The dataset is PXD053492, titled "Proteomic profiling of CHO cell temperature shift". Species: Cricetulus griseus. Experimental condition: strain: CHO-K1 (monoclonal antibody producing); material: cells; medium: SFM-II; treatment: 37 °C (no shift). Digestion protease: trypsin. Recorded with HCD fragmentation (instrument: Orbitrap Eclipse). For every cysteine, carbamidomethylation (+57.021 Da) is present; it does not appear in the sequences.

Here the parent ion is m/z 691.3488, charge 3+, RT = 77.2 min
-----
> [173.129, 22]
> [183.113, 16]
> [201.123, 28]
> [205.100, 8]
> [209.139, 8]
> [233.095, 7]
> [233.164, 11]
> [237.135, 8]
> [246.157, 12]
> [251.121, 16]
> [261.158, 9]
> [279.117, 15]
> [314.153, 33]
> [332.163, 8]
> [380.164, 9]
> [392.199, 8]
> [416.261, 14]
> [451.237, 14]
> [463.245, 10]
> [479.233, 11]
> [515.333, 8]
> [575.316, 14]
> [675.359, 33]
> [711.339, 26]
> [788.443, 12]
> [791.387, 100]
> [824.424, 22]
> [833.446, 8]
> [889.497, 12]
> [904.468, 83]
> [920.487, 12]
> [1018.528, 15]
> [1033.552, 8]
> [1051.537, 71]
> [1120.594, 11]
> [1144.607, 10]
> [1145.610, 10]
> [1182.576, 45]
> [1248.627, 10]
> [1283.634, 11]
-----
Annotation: y2 = 246.157, y4 = 416.261, b9^2+ = 463.245, y5 = 515.333, y6 = 675.359, b7 = 711.339, y7 = 788.443, b8 = 824.424, y8 = 889.497, y9 = 1018.528, y11 = 1248.627
Potential peptides: {"ARGEEPAITEETLCVGLAR": "99%"}
Molecular formula: C86H146N26O31S; Cleavages seen: 10 of 18; Protein's organism: Cricetulus griseus; Stretches of unproven order: A1-A7, G16-L17, A18-R19
Likely co-fragmented peptide: VTMFLTDSNNIK (2+, m/z 691.85): b2 = 201.123, b3 = 332.163, b4 = 479.233, y5 = 575.316, y7 = 791.387, y8 = 904.468, y9 = 1051.537, y10 = 1182.576, y11 = 1283.634